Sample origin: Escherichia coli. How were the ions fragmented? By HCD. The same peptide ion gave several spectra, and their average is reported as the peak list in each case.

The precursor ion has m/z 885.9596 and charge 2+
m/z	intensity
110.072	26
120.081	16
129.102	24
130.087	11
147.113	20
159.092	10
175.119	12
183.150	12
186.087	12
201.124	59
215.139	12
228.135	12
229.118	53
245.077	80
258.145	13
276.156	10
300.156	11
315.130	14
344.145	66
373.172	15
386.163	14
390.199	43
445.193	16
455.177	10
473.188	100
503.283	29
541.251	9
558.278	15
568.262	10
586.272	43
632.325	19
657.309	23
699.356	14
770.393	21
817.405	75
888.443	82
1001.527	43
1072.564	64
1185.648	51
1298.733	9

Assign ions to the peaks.
147.113 -> y1, 276.156 -> y2, 390.199 -> y3, 503.283 -> y4, 632.325 -> y5, 817.405 -> y7, 888.443 -> y8, 1001.527 -> y9, 1072.564 -> y10, 1185.648 -> y11, 1298.733 -> y12, 229.118 -> b2, 344.145 -> b3, 473.188 -> b4, 586.272 -> b5, 699.356 -> b6, 770.393 -> b7, 129.102 -> y1-H2O, 130.087 -> y1-NH3, 258.145 -> y2-H2O, 373.172 -> y3-NH3, 455.177 -> b4-H2O, 568.262 -> b5-H2O, 201.124 -> a2, 445.193 -> a4, 558.278 -> a5, 186.087 -> internal GQ, 228.135 -> internal LN, 245.077 -> internal DE, 315.130 -> internal GQE, 386.163 -> internal AGQE

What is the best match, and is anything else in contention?
DLDEIIAIAGQELNEK
Confidence in the match: 0.99